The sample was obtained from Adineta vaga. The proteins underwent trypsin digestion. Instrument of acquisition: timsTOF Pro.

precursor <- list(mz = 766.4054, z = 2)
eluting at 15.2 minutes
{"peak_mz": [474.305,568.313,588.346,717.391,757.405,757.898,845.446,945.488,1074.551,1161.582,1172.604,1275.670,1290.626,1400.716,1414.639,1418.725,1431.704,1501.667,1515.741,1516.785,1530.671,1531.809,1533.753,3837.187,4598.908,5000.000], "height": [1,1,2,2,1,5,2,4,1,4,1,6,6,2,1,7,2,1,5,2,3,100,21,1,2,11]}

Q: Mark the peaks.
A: {"474.305": "y4", "588.346": "y5 +N", "717.391": "y6 +E", "845.446": "y7 +Q", "1074.551": "y9 +QT", "1161.582": "y10 +S", "1290.626": "y11 +E", "1418.725": "y12 +K", "1400.716": "y12-H2O", "568.313": "b5-H2O", "757.405": "parent-H2O++", "757.898": "parent-NH3++", "1531.809": "parent"}

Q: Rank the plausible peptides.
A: IKESQTQENISVR
Confidence: high, 99%

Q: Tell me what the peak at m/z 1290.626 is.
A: The m/z 1290.626 peak is y11, meaning the last 11 residues (ESQTQENISVR), charge 1+.